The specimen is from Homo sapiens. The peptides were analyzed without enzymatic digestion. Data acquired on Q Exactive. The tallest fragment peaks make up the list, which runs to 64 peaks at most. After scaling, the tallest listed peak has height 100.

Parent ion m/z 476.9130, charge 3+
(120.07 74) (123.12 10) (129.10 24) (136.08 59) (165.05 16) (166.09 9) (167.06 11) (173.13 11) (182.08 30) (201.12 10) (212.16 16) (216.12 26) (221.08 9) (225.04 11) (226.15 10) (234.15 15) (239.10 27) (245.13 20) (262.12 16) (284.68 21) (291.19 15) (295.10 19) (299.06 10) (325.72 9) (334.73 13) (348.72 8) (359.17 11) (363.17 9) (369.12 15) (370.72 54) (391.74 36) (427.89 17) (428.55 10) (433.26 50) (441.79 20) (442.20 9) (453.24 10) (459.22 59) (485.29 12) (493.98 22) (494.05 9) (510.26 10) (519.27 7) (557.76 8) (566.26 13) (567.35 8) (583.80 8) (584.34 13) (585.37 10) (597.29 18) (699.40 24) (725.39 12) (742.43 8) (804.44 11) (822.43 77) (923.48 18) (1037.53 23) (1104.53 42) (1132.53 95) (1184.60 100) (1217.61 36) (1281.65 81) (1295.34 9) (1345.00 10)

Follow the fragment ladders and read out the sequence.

A neutral mass of 1427.717 Da follows from the precursor at m/z 476.9130 with charge 3+.

Reading from the C-terminal end, the y series starts at water plus a proton (19.018):
y1 182.08: +163.06 = Y
y? 597.29: +415.21 = an unread stretch
y? 725.39: +128.10 = K
y? 822.43: +97.04 = P
y? 923.48: +101.05 = T
y? 1037.53: +114.05 = N
y? 1184.60: +147.07 = F
y? 1281.65: +97.05 = P
From: last y ion; to: whole peptide (MH+); difference: 147.07 = F

Result: FPFNTPK{415.21}Y, incomplete where a mass is shown.

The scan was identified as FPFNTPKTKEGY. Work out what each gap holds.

TKEG accounts for the 415.21 gap (calc. 415.207).
Total: 1427.709 Da calculated, 1427.717 Da from the precursor.

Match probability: 99%
What each peak is: 182.08: y1 | 597.29: y5 | 725.39: y6 | 822.43: y7 | 923.48: y8 | 1037.53: y9 | 519.27: y9^2 | 1184.60: y10 | 1281.65: y11 | 427.89: y11^3 | 245.13: b2 | 453.24: y8-H2O^2 | 510.26: y9-H2O^2 | 583.80: y10-H2O^2 | 363.17: int FNT | 136.08: immonium Y